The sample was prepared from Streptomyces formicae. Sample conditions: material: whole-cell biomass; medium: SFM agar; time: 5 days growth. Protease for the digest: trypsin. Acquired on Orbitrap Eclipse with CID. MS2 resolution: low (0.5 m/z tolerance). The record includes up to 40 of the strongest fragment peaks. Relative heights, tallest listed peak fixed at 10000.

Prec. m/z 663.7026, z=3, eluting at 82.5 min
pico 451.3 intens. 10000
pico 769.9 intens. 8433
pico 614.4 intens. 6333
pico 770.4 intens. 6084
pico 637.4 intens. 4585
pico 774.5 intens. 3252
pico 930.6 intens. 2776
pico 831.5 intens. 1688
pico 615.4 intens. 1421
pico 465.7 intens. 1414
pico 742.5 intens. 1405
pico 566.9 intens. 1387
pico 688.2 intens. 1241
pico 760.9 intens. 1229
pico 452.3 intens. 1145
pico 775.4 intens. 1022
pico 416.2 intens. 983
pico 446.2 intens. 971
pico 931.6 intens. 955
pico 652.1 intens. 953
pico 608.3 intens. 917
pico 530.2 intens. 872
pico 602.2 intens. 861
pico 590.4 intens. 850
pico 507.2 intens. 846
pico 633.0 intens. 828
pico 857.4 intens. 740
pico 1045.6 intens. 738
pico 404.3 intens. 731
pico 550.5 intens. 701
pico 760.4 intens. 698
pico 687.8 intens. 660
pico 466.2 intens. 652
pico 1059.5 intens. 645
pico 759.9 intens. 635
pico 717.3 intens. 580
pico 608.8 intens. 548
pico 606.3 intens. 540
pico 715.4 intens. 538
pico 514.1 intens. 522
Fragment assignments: 451.3 (y1), 614.4 (y2), 742.5 (y3), 857.4 (y4), 1059.5 (y6), 530.2 (y6 2+), 608.3 (y8 2+), 404.3 (b1), 590.4 (b2), 774.5 (b4), 831.5 (b5), 930.6 (b6), 465.7 (b6 2+), 1045.6 (b7), 566.9 (b8 2+), 769.9 (b11 2+), 760.9 (b11-H2O 2+), 452.3 (y1 iso1), 615.4 (y2 iso1), 775.4 (b4 iso1), 931.6 (b6 iso1)
First choice: [+304.2071]-VWAIGVDSDQYK[+304.2071]
Estimated confidence: very high, 99%
Modifications: a TMTpro tag on the N-terminus and a TMTpro tag on K12
Chemical formula: C79[13C]14H143N17[15N]4O26
Bond coverage: 10 of 11
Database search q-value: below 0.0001